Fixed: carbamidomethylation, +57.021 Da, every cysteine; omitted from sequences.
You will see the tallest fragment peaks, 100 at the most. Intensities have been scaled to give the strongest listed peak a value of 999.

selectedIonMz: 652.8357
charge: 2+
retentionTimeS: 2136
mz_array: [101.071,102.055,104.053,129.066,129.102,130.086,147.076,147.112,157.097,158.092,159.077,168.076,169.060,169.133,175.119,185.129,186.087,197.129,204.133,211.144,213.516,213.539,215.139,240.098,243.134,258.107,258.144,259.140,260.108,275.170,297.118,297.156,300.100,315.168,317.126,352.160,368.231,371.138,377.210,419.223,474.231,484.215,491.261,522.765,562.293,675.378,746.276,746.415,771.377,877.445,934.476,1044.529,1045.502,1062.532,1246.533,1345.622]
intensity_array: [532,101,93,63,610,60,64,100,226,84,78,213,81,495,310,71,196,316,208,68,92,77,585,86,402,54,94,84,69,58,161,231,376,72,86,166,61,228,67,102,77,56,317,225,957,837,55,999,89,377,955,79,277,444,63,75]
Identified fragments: [(101.071, "imm Q"), (102.055, "imm E"), (104.053, "imm M"), (158.092, "y1-NH3"), (175.119, "y1"), (185.129, "internal-AL"), (186.087, "internal-QG"), (215.139, "a2"), (240.098, "internal-EQ-H2O"), (243.134, "b2"), (258.107, "internal-EQ"), (259.140, "y2-NH3"), (260.108, "internal-GMA"), (317.126, "internal-QGM"), (377.210, "y3"), (474.231, "y4-NH3"), (491.261, "y4"), (522.765, "y10-H2O++"), (562.293, "y5"), (675.378, "y6"), (746.415, "y7"), (877.445, "y8"), (934.476, "y9"), (1044.529, "y10-H2O"), (1045.502, "y10-NH3"), (1062.532, "y10")]
Putative peptide: LEQGMALANTTR
Estimated probability: 99%
Modified residues: none; Elemental formula: C53H93N17O19S; Theoretical neutral mass: 1303.6554 Da; Error: +1.1 ppm; Explained intensity: 64%; Measured neutral mass: 1303.657 Da; Order not shown by the fragments: L1-E2

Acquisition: Organism: Hyphomicrobium sp. MC8b. Cleavage enzyme: trypsin. Mass spectrometer: Q Exactive HF.